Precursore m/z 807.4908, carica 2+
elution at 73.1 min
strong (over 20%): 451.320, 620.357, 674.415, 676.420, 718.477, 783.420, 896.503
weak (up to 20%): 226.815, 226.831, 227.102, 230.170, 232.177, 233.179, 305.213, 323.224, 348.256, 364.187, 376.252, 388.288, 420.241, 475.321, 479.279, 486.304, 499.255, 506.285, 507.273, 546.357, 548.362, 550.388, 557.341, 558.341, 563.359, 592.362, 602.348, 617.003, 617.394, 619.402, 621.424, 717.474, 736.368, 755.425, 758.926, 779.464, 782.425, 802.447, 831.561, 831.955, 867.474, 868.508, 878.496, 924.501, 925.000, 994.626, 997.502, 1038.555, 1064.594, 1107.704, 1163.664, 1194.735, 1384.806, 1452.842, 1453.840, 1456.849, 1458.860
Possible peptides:
1. [+304.2071]-DSLYIPAVK[+304.2071] | moderate, 80%
2. [+304.2071]-DSIYIPAVK[+304.2071] | very low, 15%
Measured neutral mass: 1612.967 Da
Fragment annotation (top candidate): whole tag (305.213), int. SLY (364.187), b1+ (420.241), y1+ (451.320), a2+ (479.279), b2+ (507.273), y2+ (550.388), a3+ (592.362), b3-H2O+ (602.348), b3+ (620.357), y3+ (621.424), y4+ (718.477), a4+ (755.425), b4+ (783.420), y5+ (831.561), a5+ (868.508), b5-H2O+ (878.496), b5+ (896.503), y6+ (994.626), b7+ (1064.594), y7+ (1107.704), b8+ (1163.664), y8+ (1194.735)

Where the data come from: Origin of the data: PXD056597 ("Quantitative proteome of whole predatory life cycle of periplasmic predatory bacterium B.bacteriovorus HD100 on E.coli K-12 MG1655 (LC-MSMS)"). Material from Bdellovibrio bacteriovorus HD100 was analysed. Sample details: strain: HD100 and K-12 MG1655; material: cell pellet; genotype: wild type; medium: Ca/HEPES buffer. The peptides result from digestion with trypsin. Acquired on Orbitrap Fusion Lumos.